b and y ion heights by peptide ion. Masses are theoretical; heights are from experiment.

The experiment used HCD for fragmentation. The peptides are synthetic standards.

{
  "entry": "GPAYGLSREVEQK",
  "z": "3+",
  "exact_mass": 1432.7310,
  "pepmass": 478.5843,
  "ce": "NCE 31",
  "mz": [147.113, 155.081, 226.119, 275.171, 404.214, 438.233, 494.775, 503.282, 523.285, 604.817, 632.325, 640.336, 688.862, 788.426, 875.458, 988.542, 1045.564],
  "intensity": [15, 53, 25, 14, 3, 3, 5, 3, 52, 74, 6, 100, 2, 2, 5, 1, 8],
  "annotation": ["y1", "b2", "b3", "y2", "y3", "y7++", "y8++", "y4", "y9++", "y10++", "y5", "y11++", "y12++", "y6", "y7", "y8", "y9"]
}

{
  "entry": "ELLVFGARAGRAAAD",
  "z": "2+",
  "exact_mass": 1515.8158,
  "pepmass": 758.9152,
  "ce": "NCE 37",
  "mz": [134.045, 205.082, 243.134, 356.218, 429.731, 455.286, 458.241, 503.257, 531.776, 560.279, 581.310, 585.841, 621.359, 631.316, 637.852, 656.878, 692.396, 694.394, 886.515, 915.476, 1062.544],
  "intensity": [4, 6, 100, 49, 2, 8, 6, 3, 8, 5, 6, 15, 3, 13, 9, 10, 16, 24, 4, 4, 5],
  "annotation": ["y1", "y2", "b2", "b3", "y9++", "b4", "y10++", "y5", "y11++", "y6", "y12++", "b11++", "b12++", "y7", "y13++", "b13++", "b14++", "y14++", "b8", "y10", "y11"]
}

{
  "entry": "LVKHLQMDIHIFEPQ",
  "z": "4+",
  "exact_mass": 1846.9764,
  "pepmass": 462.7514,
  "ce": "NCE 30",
  "mz": [147.076, 213.160, 244.129, 360.232, 405.894, 443.588, 478.314, 483.265, 492.611, 535.625, 539.807, 567.976, 591.398, 608.337, 633.324, 664.879, 719.456, 738.413, 802.935, 965.524, 1078.608, 1215.667],
  "intensity": [14, 5, 11, 3, 31, 20, 2, 18, 18, 31, 9, 3, 3, 100, 2, 27, 1, 7, 8, 3, 5, 1],
  "annotation": ["y1", "b2", "y2", "b6++", "b10+++", "b11+++", "b4", "b8++", "b12+++", "b13+++", "b9++", "b14+++", "b5", "b10++", "y5", "b11++", "b6", "b12++", "b13++", "b8", "b9", "b10"]
}